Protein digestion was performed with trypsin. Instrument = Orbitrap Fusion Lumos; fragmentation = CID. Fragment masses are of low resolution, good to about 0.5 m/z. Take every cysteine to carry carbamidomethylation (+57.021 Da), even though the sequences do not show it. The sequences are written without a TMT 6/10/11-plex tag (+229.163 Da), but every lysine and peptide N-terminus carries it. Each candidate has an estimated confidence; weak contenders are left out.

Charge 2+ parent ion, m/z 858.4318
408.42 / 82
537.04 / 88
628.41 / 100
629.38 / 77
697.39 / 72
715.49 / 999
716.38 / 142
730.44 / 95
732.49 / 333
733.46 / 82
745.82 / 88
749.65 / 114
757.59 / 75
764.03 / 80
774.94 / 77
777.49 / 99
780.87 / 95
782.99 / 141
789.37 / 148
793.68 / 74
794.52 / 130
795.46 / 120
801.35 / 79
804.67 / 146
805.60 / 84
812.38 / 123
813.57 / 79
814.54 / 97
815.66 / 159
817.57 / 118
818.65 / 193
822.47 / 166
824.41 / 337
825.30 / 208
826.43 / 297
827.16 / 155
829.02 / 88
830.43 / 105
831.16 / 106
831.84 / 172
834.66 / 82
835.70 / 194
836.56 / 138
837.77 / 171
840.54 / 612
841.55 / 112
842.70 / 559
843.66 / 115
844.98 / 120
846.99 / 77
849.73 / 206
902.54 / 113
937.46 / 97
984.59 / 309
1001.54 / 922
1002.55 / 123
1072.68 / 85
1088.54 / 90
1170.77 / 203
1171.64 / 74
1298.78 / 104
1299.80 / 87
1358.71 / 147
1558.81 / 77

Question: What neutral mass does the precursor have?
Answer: 1714.849 Da, where the mass equals 2 times (m/z − 1.00728).

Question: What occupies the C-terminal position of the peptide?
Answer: Arginine (R)

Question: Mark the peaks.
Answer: y5 (628.41), y6 (715.49), y7 (830.43), y9 (984.59), y11 (1170.77), y13 (1358.71), b5 (732.49), b6 (789.37), b8 (1001.54), b9 (1088.54), b11 (1298.78), y6-18 (697.39), p-18^2 (849.73), y6 iso1 (716.38), b5 iso1 (733.46), b8 iso1 (1002.55), y11 iso1 (1171.64), b11 iso1 (1299.80)

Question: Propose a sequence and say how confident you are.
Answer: QSTGEGPDSPLWGR
How sure: confident
Also possible: nothing close

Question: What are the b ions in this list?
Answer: b5, b6, b8, b9 and b11.